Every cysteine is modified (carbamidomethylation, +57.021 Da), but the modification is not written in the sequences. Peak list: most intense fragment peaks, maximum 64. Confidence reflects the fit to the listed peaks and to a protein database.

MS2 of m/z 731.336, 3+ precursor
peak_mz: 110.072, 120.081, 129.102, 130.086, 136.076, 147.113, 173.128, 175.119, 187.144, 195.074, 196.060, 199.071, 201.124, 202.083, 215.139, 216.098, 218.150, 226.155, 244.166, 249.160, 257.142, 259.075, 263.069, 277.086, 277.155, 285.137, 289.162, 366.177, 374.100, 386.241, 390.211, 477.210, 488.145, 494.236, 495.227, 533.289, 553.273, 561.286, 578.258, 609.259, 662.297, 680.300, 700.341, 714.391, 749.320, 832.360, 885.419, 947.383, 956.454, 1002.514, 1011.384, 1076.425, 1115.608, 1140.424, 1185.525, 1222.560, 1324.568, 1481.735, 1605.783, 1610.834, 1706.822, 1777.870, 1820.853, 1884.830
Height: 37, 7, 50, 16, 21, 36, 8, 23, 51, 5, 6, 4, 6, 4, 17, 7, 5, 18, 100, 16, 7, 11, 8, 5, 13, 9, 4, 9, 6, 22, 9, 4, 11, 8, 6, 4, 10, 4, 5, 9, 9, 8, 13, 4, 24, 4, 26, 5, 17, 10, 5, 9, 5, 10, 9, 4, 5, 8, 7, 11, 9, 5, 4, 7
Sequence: IYFHGNNM(ox)NSLM(ox)EHIDPK
P(correct): 90%
PTMs: oxidation on M8 and oxidation on M12
Calculated monoisotopic mass: 2190.9827 Da
Explained intensity: 44%
Bond coverage: 5 of 17
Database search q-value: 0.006
Observed mass: 2190.986 Da
Peak assignments: 110.07 imm. H, 120.08 imm. F, 129.10 y1-H2O, 130.09 y1-NH3, 136.08 imm. Y, 147.11 y1, 226.16 y2-H2O, 244.17 y2, 249.16 a2, 277.16 b2, 366.18 HID internal, 533.29 a4, 561.29 b4, 885.42 y7, 1884.83 b16-CH4SO

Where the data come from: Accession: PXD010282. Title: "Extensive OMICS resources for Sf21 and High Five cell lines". Organisms in this study: Spodoptera frugiperda and Trichoplusia ni. Recorded for this sample: strain: Sf21; material: cells; extract: tryptic peptides, high pH reversed-phase prefractionated; method: MaxQuant Andromeda peak list, HCD FTMS. The digest was prepared with trypsin. The peak lists were processed by MaxQuant, which moves fragments of known charge to their 1+ m/z.